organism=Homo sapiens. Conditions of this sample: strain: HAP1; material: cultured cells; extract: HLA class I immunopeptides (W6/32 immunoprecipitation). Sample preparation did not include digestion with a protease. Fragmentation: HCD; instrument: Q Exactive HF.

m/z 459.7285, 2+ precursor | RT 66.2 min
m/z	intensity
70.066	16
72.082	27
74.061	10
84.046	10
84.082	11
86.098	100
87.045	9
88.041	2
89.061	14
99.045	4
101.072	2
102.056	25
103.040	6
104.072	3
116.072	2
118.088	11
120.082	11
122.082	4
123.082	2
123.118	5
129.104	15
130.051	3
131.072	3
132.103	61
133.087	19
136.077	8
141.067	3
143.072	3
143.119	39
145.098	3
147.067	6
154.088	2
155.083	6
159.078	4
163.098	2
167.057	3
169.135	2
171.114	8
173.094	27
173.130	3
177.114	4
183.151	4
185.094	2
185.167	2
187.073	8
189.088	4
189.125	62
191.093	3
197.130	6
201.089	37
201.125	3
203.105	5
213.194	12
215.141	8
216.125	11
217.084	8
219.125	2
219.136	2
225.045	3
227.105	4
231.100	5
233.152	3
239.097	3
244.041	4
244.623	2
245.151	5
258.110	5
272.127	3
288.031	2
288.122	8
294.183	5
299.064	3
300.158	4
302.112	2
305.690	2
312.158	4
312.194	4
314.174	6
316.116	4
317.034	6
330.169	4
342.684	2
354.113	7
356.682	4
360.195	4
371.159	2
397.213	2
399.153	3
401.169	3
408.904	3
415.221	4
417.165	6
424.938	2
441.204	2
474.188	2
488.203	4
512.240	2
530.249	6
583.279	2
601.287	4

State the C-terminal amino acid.
Leucine or isoleucine, i.e. L/I.

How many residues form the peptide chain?
9 residues.

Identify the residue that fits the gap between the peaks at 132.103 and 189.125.
Observed difference: 57.022. Matching residue: glycine (G). Residue mass: 57.021.

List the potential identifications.
AEITDAEGL (99%)

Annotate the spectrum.
74.061: imm T; 84.046: imm E-H2O; 86.098: imm L/I; 88.041: imm D; 102.056: imm E; 132.103: y1+; 171.114: y2-H2O+; 173.094: a2+; 189.125: y2+; 201.089: b2+; 258.110: AEG internal; 288.122: TDA internal; 300.158: y3-H2O+; 312.158: ITD-H2O internal; 314.174: b3+; 316.116: DAE internal; 330.169: ITD internal; 397.213: b4-H2O+; 415.221: b4+; 417.165: TDAE internal; 512.240: b5-H2O+; 530.249: b5+; 583.279: b6-H2O+; 601.287: b6+

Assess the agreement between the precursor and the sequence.
Theoretical m/z = 459.7244, thus error = +9.0 ppm.

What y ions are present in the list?
y1 and y2.